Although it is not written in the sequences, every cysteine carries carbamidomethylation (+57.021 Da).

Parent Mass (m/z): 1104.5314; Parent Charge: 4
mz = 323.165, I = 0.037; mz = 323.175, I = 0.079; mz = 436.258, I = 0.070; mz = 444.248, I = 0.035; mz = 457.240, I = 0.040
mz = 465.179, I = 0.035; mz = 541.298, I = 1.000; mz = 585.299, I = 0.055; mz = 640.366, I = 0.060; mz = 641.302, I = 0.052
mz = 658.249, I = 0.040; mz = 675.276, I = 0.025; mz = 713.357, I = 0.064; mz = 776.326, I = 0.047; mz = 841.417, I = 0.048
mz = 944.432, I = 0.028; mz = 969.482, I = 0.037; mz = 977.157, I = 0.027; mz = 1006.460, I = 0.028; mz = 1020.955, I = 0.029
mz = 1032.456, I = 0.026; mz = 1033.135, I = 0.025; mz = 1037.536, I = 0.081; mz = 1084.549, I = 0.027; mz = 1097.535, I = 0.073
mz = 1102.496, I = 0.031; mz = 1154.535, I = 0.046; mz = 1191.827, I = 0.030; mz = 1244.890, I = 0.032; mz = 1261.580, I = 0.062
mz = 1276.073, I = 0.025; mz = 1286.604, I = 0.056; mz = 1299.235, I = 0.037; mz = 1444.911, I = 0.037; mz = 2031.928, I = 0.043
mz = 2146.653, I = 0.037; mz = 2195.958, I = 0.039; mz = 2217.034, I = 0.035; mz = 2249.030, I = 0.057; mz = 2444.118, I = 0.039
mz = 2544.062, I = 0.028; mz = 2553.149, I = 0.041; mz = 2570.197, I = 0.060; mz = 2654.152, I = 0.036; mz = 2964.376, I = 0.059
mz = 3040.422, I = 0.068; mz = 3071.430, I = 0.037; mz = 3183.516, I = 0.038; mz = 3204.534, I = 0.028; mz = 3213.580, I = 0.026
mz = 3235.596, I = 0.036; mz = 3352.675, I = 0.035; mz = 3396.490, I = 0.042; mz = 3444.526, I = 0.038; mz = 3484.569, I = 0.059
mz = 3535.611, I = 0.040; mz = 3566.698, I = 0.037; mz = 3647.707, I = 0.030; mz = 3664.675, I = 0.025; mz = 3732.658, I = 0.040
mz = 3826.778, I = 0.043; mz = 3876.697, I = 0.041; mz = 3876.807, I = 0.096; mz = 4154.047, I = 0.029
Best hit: AATAAAQQQQQQQQQQQQQQQQHQTQSISNDMQVPPQIS 0.90
Modified residues: none
Formula: C178H288N62O68S
Calculated monoisotopic mass: 4414.0705 Da
Precursor mass error: +5.9 ppm
Protein: Cyclin-dependent kinases regulatory subunit (CKS1, P20486)
Location: 112-150
Precursor neutral mass: 4414.096 Da
Order not shown by the fragments: A1-A6, Q12-Q33, P36-S39
Explained peaks:
m/z 541.298: y5
m/z 1097.535: b11
m/z 436.258: int PPQI
m/z 713.357: b8
m/z 640.366: y6
m/z 585.299: b7
m/z 841.417: b9
m/z 457.240: b6
m/z 3183.516: b28-17
m/z 969.482: b10
m/z 444.248: y4

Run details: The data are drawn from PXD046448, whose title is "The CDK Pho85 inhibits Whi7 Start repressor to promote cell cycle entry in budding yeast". The sample was prepared from Saccharomyces cerevisiae. Sample conditions: genotype: wild type. Protease: trypsin.